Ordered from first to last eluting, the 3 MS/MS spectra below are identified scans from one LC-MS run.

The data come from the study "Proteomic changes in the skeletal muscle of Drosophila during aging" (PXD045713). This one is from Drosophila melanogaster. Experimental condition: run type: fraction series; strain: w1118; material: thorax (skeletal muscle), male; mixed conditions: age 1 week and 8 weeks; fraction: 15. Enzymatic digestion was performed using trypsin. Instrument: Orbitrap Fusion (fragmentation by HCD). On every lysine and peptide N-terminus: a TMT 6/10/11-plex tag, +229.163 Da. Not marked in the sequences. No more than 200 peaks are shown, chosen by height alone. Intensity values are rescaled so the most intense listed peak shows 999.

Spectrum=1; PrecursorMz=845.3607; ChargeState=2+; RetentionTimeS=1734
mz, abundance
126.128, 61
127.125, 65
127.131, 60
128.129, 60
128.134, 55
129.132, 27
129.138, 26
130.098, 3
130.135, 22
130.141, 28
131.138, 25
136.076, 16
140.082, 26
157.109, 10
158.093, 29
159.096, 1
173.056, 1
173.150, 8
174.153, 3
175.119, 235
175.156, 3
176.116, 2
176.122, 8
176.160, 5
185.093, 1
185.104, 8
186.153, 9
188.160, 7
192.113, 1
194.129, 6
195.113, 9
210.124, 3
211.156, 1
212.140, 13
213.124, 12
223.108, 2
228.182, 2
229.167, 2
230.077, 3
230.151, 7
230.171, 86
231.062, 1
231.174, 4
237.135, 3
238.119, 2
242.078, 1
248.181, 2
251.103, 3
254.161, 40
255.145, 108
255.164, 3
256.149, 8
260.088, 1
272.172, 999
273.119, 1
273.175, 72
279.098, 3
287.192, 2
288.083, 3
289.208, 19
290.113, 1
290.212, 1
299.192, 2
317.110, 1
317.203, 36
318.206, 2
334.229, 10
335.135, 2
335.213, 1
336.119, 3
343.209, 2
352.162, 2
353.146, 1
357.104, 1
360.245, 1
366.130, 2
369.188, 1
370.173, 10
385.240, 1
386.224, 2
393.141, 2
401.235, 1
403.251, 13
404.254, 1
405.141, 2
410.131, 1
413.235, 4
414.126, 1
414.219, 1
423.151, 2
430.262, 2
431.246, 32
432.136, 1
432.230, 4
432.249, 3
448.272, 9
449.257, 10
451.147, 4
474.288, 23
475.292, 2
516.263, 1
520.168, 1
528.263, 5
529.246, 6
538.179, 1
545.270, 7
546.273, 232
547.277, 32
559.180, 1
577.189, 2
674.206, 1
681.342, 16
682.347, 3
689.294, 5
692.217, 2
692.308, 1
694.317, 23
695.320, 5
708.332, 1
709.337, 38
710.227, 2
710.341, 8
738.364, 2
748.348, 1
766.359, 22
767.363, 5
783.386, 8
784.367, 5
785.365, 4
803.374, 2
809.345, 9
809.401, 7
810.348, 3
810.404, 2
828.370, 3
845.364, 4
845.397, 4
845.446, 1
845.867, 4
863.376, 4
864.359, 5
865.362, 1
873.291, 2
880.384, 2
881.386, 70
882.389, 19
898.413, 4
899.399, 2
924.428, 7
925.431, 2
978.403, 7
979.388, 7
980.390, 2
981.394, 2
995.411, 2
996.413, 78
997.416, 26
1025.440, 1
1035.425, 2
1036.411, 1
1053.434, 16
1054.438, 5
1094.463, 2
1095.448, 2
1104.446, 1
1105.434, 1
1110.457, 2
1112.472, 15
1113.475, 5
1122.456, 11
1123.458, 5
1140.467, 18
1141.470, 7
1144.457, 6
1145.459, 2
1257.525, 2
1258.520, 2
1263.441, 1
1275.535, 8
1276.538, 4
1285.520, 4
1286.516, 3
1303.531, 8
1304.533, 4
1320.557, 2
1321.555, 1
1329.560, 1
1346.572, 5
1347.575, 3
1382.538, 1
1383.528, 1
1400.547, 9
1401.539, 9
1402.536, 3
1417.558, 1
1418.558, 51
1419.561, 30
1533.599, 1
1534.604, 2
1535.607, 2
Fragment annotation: {"126.13": "reporter", "127.13": "reporter", "127.13": "reporter", "128.13": "reporter", "128.13": "reporter", "129.13": "reporter", "129.14": "reporter", "130.14": "reporter", "130.14": "reporter", "131.14": "reporter", "136.08": "Imm-Y", "157.11": "y1-H2O", "158.09": "y1-NH3", "159.10": "y1-NH3 13C", "173.06": "int. GD", "175.12": "y1", "176.12": "y1 13C", "223.11": "int. SY-CO", "230.08": "int. ND", "230.17": "tag ion", "231.06": "int. DD", "231.17": "tag ion 13C", "242.08": "int. DGS-H2O", "251.10": "int. SY", "254.16": "y2-H2O", "255.15": "y2-NH3", "255.16": "y2-H2O 13C", "256.15": "y2-NH3 13C", "260.09": "int. DGS", "272.17": "y2", "273.18": "y2 13C", "279.10": "int. DY", "288.08": "int. GDD", "289.21": "a1", "290.21": "a1 13C", "317.20": "b1", "318.21": "b1 13C", "336.12": "int. DYG", "366.13": "int. SYD", "369.19": "y3-H2O", "370.17": "y3-NH3", "393.14": "int. NDY", "403.25": "a2", "404.25": "a2 13C", "413.24": "b2-H2O", "414.22": "b2-NH3", "423.15": "int. DGSY", "431.25": "b2", "432.25": "b2 13C", "451.15": "int. DYGD", "528.26": "b3-H2O", "529.25": "b3-NH3", "546.27": "b3", "547.28": "b3 13C", "681.34": "a4", "682.35": "a4 13C", "692.31": "b4-NH3", "694.32": "y6", "695.32": "y6 13C", "709.34": "b4", "710.34": "b4 13C", "738.36": "a5", "748.35": "b5-H2O", "766.36": "b5", "767.36": "b5 13C", "809.35": "y7", "810.35": "y7 13C", "845.36": "parent(2+)", "845.87": "parent(2+) 13C", "863.38": "b6-H2O", "864.36": "b6-NH3", "865.36": "b6-NH3 13C", "881.39": "b6", "882.39": "b6 13C", "978.40": "b7-H2O", "979.39": "b7-NH3", "980.39": "b7-NH3 13C", "981.39": "b7-NH3 13C2", "996.41": "b7", "997.42": "b7 13C", "1025.44": "a8", "1035.43": "b8-H2O", "1036.41": "b8-NH3", "1053.43": "b8", "1054.44": "b8 13C", "1112.47": "a9", "1113.48": "a9 13C", "1122.46": "b9-H2O", "1123.46": "b9-H2O 13C", "1140.47": "b9", "1141.47": "b9 13C", "1144.46": "y10", "1145.46": "y10 13C", "1275.54": "a10", "1276.54": "a10 13C", "1285.52": "b10-H2O", "1286.52": "b10-H2O 13C", "1303.53": "b10", "1304.53": "b10 13C", "1400.55": "b11-H2O", "1401.54": "b11-H2O 13C", "1402.54": "b11-H2O 13C2", "1418.56": "b11", "1419.56": "b11 13C"}
Top candidate: SNDYGDDGSYDPR
Confidence: 0.99
Formula: C67[13C]4H101N18[15N]O29 | Order taken from the database: none

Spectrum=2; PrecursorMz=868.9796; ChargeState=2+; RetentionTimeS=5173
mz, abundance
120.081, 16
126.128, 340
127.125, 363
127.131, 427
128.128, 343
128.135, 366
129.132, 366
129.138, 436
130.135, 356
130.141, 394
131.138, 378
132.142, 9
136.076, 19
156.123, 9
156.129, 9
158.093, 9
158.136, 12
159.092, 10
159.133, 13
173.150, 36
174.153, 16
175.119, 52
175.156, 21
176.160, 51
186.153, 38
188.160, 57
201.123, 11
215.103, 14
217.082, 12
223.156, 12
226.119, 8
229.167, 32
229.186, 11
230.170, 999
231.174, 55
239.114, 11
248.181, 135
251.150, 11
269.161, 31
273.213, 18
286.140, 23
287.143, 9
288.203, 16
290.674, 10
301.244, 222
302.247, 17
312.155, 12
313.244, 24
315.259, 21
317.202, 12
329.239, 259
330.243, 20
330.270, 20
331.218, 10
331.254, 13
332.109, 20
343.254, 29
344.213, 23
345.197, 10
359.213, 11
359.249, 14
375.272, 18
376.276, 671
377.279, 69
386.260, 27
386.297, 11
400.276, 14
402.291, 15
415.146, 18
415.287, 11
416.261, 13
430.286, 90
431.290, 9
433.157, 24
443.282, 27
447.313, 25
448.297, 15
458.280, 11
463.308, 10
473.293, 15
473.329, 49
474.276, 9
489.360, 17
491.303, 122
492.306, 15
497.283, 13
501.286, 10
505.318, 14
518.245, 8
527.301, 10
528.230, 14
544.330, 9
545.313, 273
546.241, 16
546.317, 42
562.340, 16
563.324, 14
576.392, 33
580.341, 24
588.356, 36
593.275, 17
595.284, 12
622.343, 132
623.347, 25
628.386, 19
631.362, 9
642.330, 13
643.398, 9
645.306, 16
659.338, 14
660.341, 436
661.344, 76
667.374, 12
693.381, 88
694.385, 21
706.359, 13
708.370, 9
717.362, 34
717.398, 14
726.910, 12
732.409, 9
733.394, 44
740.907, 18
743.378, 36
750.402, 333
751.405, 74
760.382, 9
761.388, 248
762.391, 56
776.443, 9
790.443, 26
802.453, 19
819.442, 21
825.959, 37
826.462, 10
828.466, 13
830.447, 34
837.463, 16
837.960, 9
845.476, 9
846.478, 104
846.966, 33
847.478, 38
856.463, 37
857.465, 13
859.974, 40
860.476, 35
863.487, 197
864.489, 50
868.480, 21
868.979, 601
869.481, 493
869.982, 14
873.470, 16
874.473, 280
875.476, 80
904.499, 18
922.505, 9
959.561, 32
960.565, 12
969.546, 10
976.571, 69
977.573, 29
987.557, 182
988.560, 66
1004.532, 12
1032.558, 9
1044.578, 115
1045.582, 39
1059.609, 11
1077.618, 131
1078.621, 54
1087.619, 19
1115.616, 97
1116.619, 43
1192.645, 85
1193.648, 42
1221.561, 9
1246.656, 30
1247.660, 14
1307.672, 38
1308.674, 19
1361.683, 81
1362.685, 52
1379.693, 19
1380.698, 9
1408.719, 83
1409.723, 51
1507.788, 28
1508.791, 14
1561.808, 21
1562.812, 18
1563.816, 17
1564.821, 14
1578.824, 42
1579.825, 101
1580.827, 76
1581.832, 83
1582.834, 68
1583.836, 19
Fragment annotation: {"126.13": "reporter", "127.13": "reporter", "127.13": "reporter", "128.13": "reporter", "128.14": "reporter", "129.13": "reporter", "129.14": "reporter", "130.14": "reporter", "130.14": "reporter", "131.14": "reporter", "132.14": "reporter 13C", "217.08": "int. TD", "230.17": "tag ion", "231.17": "tag ion 13C", "301.24": "a1", "302.25": "a1 13C", "329.24": "b1", "330.24": "b1 13C", "332.11": "int. TDD", "359.25": "y1-NH3", "376.28": "y1", "377.28": "y1 13C", "402.29": "a2", "430.29": "b2", "431.29": "b2 13C", "433.16": "int. TDDT", "473.29": "y2-H2O", "474.28": "y2-NH3", "491.30": "y2", "492.31": "y2 13C", "527.30": "b3-H2O", "545.31": "b3", "546.32": "b3 13C", "622.34": "y3", "623.35": "y3 13C", "642.33": "b4-H2O", "660.34": "b4", "661.34": "b4 13C", "693.38": "y4", "694.39": "y4 13C", "733.39": "a5", "743.38": "b5-H2O", "750.40": "y5", "751.41": "y5 13C", "761.39": "b5", "762.39": "b5 13C", "845.48": "y6-H2O", "846.48": "a6", "847.48": "a6 13C", "856.46": "b6-H2O", "857.47": "b6-H2O 13C", "859.97": "parent-H2O(2+)", "860.48": "parent-H2O(2+) 13C", "863.49": "y6", "864.49": "y6 13C", "868.98": "parent(2+)", "869.48": "parent(2+) 13C", "869.98": "parent(2+) 13C2", "874.47": "b6", "875.48": "b6 13C", "959.56": "a7", "960.57": "a7 13C", "969.55": "b7-H2O", "976.57": "y7", "977.57": "y7 13C", "987.56": "b7", "988.56": "b7 13C", "1044.58": "b8", "1045.58": "b8 13C", "1059.61": "y8-H2O", "1077.62": "y8", "1078.62": "y8 13C", "1087.62": "a9", "1115.62": "b9", "1116.62": "b9 13C", "1192.65": "y9", "1193.65": "y9 13C", "1246.66": "b10", "1247.66": "b10 13C", "1307.67": "y10", "1308.67": "y10 13C", "1361.68": "b11", "1362.69": "b11 13C", "1408.72": "y11", "1409.72": "y11 13C"}
Top candidate: VTDDTLLGAMDK
Confidence: 0.99
Formula: C69[13C]8H131N15[15N]2O25S | Order taken from the database: none

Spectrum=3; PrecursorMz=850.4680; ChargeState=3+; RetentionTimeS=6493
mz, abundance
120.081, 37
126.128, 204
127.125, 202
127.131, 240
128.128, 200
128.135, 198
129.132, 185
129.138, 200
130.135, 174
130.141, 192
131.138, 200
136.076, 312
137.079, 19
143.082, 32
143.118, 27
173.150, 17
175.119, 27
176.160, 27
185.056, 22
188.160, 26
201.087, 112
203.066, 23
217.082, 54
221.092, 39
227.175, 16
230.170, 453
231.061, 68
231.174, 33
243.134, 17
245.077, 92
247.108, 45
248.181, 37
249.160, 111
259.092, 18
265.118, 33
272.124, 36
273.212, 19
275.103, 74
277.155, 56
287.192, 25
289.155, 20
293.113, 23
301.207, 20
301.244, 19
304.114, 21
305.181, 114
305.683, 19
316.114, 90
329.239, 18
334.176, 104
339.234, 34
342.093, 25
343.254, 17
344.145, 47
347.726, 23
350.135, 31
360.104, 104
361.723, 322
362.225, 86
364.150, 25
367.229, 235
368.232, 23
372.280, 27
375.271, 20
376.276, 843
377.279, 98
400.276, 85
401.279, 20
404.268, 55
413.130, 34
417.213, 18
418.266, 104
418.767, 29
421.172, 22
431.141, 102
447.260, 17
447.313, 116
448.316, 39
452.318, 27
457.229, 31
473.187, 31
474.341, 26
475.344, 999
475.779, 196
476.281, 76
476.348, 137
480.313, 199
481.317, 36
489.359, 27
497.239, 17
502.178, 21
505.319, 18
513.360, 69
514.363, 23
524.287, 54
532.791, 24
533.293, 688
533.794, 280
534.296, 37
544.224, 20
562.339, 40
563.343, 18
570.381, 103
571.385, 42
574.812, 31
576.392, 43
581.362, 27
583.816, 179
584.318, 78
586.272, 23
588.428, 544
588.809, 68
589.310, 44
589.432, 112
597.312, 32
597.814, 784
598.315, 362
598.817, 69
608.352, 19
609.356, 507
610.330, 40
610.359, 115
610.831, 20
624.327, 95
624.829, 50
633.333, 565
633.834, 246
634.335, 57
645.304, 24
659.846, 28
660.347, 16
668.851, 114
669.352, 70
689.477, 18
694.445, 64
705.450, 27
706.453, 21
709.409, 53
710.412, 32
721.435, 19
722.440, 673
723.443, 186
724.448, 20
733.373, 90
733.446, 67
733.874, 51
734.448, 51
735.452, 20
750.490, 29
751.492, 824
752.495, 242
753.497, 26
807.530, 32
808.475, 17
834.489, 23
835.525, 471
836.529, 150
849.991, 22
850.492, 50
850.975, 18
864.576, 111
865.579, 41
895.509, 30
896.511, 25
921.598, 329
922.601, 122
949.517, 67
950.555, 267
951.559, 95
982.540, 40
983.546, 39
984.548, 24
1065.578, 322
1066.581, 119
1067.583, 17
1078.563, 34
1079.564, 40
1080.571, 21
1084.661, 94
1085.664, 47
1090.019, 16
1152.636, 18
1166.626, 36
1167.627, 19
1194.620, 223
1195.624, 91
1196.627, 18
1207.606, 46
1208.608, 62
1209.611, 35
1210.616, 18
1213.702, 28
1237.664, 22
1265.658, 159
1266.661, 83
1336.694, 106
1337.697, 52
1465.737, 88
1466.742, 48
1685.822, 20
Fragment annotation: {"126.13": "reporter", "127.13": "reporter", "127.13": "reporter", "128.13": "reporter", "128.14": "reporter", "129.13": "reporter", "129.14": "reporter", "130.14": "reporter", "130.14": "reporter", "131.14": "reporter", "136.08": "Imm-Y", "137.08": "Imm-Y 13C", "143.08": "int. AA", "201.09": "int. EA", "203.07": "int. DD-CO", "217.08": "int. DE-CO", "221.09": "int. YG", "227.18": "int. LI", "230.17": "tag ion", "231.06": "int. DD", "231.17": "tag ion 13C", "243.13": "int. IE", "245.08": "int. DE", "249.16": "int. IY-CO", "265.12": "int. EY-CO", "272.12": "int. EAA", "275.10": "int. EY-H2O", "277.16": "int. IY", "293.11": "int. EY", "305.18": "b3(2+)", "305.68": "b3(2+) 13C", "316.11": "int. DEA", "334.18": "int. YGI", "339.23": "a1", "342.09": "int. DDE-H2O", "344.15": "int. IDD", "350.14": "int. EYG", "360.10": "int. DDE", "361.72": "b4(2+)", "362.23": "b4(2+) 13C", "364.15": "int. AEY", "367.23": "b1", "368.23": "b1 13C", "376.28": "y1", "377.28": "y1 13C", "418.27": "b5(2+)", "418.77": "b5(2+) 13C", "421.17": "int. AEYG", "431.14": "int. DDEA", "447.26": "int. GIYI", "452.32": "a2", "457.23": "int. LIDD", "473.19": "int. IDDE", "475.34": "y2", "475.78": "b6(2+)", "476.28": "b6(2+) 13C", "476.35": "y2 13C", "480.31": "b2", "481.32": "b2 13C", "497.24": "int. YGIY", "524.29": "b7-H2O(2+)", "533.29": "b7(2+)", "533.79": "b7(2+) 13C", "534.30": "b7(2+) 13C2", "581.36": "a3", "588.43": "y3", "588.81": "b8-H2O(2+)", "589.31": "b8-H2O(2+) 13C", "589.43": "y3 13C", "597.81": "b8(2+)", "598.32": "b8(2+) 13C", "598.82": "b8(2+) 13C2", "609.36": "b3", "610.36": "b3 13C", "624.33": "b9-H2O(2+)", "624.83": "b9-H2O(2+) 13C", "633.33": "b9(2+)", "633.83": "b9(2+) 13C", "634.34": "b9(2+) 13C2", "659.85": "b10-H2O(2+)", "660.35": "b10-H2O(2+) 13C", "668.85": "b10(2+)", "669.35": "b10(2+) 13C", "694.45": "a4", "722.44": "b4", "723.44": "b4 13C", "724.45": "b4 13C2", "733.37": "b11(2+)", "733.87": "b11(2+) 13C", "751.49": "y4", "752.50": "y4 13C", "753.50": "y4 13C2", "807.53": "a5", "835.53": "b5", "836.53": "b5 13C", "864.58": "y5", "865.58": "y5 13C", "921.60": "y6", "922.60": "y6 13C", "950.56": "b6", "951.56": "b6 13C", "1065.58": "b7", "1066.58": "b7 13C", "1067.58": "b7 13C2", "1078.56": "b17-H2O(2+)", "1084.66": "y7", "1085.66": "y7 13C", "1166.63": "a8", "1167.63": "a8 13C", "1194.62": "b8", "1195.62": "b8 13C", "1196.63": "b8 13C2", "1213.70": "y8", "1237.66": "a9", "1265.66": "b9", "1266.66": "b9 13C", "1336.69": "b10", "1337.70": "b10 13C", "1465.74": "b11", "1466.74": "b11 13C", "1685.82": "b13"}
Top candidate: HIELIDDEAAEYGIYIVK
Confidence: 0.99
Formula: C112[13C]8H187N23[15N]2O35 | Order taken from the database: none